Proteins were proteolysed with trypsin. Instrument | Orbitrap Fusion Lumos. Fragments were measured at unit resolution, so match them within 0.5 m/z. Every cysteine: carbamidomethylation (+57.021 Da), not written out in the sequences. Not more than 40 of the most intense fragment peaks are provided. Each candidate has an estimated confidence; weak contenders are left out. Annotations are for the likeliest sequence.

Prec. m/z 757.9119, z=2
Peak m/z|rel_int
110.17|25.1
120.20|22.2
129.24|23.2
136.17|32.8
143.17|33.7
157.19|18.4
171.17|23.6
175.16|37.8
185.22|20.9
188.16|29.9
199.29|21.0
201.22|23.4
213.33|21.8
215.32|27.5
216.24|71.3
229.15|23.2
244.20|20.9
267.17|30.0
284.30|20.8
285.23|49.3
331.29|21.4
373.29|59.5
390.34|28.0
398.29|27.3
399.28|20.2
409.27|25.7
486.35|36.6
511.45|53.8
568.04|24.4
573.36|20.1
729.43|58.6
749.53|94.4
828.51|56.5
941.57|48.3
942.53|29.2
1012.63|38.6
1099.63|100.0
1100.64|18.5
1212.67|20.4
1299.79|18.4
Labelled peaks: 175.16 = y1+ +R; 373.29 = y3+ +PT; 486.35 = y4+ +L; 729.43 = y6+ +NE; 828.51 = y7+ +V; 941.57 = y8+ +L; 1012.63 = y9+ +A; 1099.63 = y10+ +S; 1212.67 = y11+ +I; 1299.79 = y12+ +S; 216.24 = b2+ +NT; 157.19 = y1-H2O+; 285.23 = b3-H2O+; 398.29 = b4-H2O+; 188.16 = a2+; 942.53 = y8+ 13C; 1100.64 = y10+ 13C
Match: NTSISALVNELPTR
Chance of being right: 99%
Formula: C64H111N19O23; Share of listed intensity explained: 52%; Cleavages seen: 10 of 13; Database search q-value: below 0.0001; Observed mass: 1513.809 Da